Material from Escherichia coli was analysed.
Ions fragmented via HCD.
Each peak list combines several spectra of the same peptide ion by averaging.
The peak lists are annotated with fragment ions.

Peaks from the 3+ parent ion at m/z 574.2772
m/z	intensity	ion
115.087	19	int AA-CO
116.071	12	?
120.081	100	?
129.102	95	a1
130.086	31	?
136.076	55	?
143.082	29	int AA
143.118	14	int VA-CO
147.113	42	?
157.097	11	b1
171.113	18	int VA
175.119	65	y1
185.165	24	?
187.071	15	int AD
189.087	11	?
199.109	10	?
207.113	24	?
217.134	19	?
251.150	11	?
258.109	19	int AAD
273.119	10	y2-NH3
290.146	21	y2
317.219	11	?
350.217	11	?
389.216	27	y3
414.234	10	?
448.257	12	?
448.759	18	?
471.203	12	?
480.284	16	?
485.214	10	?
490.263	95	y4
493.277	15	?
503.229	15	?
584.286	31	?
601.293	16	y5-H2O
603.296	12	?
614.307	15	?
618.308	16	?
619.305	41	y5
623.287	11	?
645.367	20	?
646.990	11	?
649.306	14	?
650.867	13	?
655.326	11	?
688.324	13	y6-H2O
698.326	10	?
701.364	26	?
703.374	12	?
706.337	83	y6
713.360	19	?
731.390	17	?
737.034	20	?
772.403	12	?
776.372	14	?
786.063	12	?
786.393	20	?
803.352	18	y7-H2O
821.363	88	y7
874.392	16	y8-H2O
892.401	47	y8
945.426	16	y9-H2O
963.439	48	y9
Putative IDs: {"[Carbamidomethyl]-VGACT[Carbamidomethyl]LVAADSETVDR": 0.99}
Monoisotopic mass: 1719.8098 Da | Bond coverage: 10 of 15 | Protein match: Aspartate aminotransferase (aspC, P00509) | Species: Escherichia coli | Order not fixed by the main ion series: G2-V7